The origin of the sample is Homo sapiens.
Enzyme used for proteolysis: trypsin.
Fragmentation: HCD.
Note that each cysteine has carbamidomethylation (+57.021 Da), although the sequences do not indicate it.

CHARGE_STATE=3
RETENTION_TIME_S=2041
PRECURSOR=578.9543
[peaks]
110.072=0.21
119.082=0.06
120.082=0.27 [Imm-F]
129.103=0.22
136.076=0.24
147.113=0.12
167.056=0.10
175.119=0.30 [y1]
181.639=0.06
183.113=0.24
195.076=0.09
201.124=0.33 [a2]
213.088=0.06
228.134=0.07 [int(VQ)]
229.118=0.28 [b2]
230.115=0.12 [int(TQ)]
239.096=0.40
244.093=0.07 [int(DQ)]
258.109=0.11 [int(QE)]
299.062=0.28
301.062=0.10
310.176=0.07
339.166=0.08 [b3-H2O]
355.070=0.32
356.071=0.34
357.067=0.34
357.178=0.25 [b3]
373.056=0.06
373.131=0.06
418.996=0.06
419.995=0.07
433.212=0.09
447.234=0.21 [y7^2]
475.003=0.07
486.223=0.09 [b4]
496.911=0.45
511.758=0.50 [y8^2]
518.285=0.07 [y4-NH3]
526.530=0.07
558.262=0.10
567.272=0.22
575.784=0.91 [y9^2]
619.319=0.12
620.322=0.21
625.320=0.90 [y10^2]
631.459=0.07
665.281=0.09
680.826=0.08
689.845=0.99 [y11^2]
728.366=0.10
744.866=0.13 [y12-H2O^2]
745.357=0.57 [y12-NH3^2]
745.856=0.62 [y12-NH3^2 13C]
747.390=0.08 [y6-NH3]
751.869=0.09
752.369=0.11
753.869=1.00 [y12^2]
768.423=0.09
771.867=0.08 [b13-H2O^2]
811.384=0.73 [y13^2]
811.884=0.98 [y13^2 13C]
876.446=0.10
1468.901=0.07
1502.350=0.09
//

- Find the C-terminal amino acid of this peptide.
  Arginine (R)

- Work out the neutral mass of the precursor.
  A neutral mass of 1733.841 Da follows from (m/z − 1.00728) × 3.

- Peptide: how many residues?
  Peptide length = 14 residues.

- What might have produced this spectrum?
  LDQEVQEETQGRFR
How sure: confident, 99%

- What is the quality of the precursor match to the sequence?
  The calculated m/z is 578.9517, so the error is +4.5 ppm.

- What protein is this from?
  Myeloid cell surface antigen CD33 (CD33, P20138), residues 78 to 91.